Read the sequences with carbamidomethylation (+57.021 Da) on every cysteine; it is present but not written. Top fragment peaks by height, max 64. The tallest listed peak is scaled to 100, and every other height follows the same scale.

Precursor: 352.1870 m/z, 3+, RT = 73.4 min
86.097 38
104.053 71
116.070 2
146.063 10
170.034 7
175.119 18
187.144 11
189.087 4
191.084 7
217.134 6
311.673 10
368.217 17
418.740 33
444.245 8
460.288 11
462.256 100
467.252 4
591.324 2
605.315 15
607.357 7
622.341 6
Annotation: imm. L/I 86.097, imm. M 104.053, y1 175.119, internal ST 189.087, a2 191.084, y5++ 311.673, y6++ 368.217, y7++ 418.740, y8++ 462.256, y5-NH3 605.315, y5 622.341
Assignment: MSTLSGFRR
Est. probability: 99%
Chemical formula: C44H75N15O13S | Calculated mass: 1053.5389 Da | Mass error: +0.2 ppm | Share of listed intensity explained: 83% | Backbone bonds with an ion: 5 of 8 | From protein: Glutamine--tRNA ligase (glnS, Q88IU5) | Protein's organism: Pseudomonas putida | Neutral mass: 1053.539 Da | Order not fixed by the main ion series: S5-R8

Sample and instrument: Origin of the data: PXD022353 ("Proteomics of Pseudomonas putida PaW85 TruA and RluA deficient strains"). Sample organism: Pseudomonas putida KT2440. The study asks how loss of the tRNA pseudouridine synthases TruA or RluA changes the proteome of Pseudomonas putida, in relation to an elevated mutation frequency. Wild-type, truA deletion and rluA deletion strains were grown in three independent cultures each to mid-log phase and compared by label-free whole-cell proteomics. The sample: strain: PaW85 (KT2440 isogenic); material: whole cells; genotype: truA deletion; medium: M9 glucose + casamino acids; time: mid-log phase. Proteolytic enzyme: trypsin. Spectra from LTQ Orbitrap XL.